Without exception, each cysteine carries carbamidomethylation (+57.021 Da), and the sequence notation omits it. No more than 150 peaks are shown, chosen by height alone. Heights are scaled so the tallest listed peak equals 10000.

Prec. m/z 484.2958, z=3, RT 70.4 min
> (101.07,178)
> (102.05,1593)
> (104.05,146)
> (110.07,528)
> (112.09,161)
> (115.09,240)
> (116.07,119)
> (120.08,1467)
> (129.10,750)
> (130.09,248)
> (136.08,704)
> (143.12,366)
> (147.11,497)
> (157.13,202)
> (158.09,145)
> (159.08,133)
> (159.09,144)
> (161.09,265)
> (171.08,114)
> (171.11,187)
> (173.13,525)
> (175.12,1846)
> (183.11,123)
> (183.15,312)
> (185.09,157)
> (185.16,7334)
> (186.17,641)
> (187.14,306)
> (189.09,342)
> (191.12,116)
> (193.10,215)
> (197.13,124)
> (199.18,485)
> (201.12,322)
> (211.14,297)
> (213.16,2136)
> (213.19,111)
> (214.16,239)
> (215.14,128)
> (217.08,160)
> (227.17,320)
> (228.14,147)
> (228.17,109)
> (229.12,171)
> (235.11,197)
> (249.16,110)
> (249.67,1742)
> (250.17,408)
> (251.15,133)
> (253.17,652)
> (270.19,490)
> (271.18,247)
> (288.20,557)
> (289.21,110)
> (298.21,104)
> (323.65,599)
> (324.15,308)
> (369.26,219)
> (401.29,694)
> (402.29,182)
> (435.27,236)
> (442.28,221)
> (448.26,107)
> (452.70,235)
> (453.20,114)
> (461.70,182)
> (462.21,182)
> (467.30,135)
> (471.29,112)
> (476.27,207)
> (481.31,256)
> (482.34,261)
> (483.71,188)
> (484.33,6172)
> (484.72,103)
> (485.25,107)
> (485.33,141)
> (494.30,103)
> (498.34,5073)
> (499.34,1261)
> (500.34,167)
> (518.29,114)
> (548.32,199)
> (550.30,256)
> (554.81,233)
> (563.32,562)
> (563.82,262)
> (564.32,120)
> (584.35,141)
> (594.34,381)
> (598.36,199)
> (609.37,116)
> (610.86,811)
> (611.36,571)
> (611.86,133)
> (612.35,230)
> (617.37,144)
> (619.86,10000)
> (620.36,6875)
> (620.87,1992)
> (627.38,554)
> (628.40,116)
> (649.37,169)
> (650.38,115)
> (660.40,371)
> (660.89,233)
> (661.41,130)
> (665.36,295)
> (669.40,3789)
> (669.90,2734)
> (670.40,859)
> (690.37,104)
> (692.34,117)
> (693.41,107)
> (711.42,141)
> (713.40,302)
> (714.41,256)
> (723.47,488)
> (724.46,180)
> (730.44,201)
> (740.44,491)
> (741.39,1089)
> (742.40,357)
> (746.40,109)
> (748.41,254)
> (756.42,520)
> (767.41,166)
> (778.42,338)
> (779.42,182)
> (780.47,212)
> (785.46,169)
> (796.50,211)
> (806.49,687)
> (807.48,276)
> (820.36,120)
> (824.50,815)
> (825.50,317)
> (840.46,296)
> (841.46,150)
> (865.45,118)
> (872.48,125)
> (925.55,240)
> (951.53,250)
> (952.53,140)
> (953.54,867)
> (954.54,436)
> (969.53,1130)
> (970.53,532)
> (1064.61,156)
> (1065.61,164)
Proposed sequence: LVIRPSGTEPLIR
Posterior probability: 0.99
Modifications: none; Formula: C65H115N19O18; Theoretical neutral mass: 1449.8667 Da; Precursor mass error: -0.8 ppm; Bond coverage: 11 of 12; Observed mass: 1449.866 Da; Stretches of unproven order: G7-T8
Peak annotations: 102.05 is E immonium, 112.09 is R-17 immonium, 158.09 is y1-17, 159.08 is int. GT, 175.12 is y1, 183.15 is int. PL-28, 185.09 is int. PS, 185.16 is a2, 186.17 is a2 M+1, 199.18 is int. LI-28, 211.14 is int. PL, 213.16 is b2, 214.16 is b2 M+1, 227.17 is int. LI, 249.67 is y4^2, 250.17 is y4^2 M+1, 270.19 is y2-18, 271.18 is y2-17, 288.20 is y2, 289.21 is y2 M+1, 369.26 is int. VIR, 401.29 is y3, 402.29 is y3 M+1, 476.27 is y9-18^2, 481.31 is y4-17, 482.34 is b4, 498.34 is y4, 499.34 is y4 M+1, 500.34 is y4 M+2, 554.81 is y10-17^2, 563.32 is y10^2, 563.82 is y10^2 M+1, 564.32 is y10^2 M+2, 609.37 is y5-18, 610.86 is y11-18^2, 611.36 is y11-18^2 M+1, 611.86 is y11-18^2 M+2, 619.86 is y11^2, 620.36 is y11^2 M+1, 620.87 is y11^2 M+2, 627.38 is y5, 669.40 is y12^2, 669.90 is y12^2 M+1, 670.40 is y12^2 M+2, 785.46 is y7, 796.50 is a8, 806.49 is b8-18, 807.48 is b8-18 M+1, 824.50 is b8, 825.50 is b8 M+1, 872.48 is y8, 925.55 is a9, 951.53 is y9-18, 952.53 is y9-18 M+1, 953.54 is b9, 954.54 is b9 M+1, 969.53 is y9, 970.53 is y9 M+1

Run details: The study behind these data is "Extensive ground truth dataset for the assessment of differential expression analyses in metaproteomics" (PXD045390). Peptides were produced with trypsin as the protease. Spectra were acquired by HCD fragmentation; the instrument was Orbitrap Exploris 480.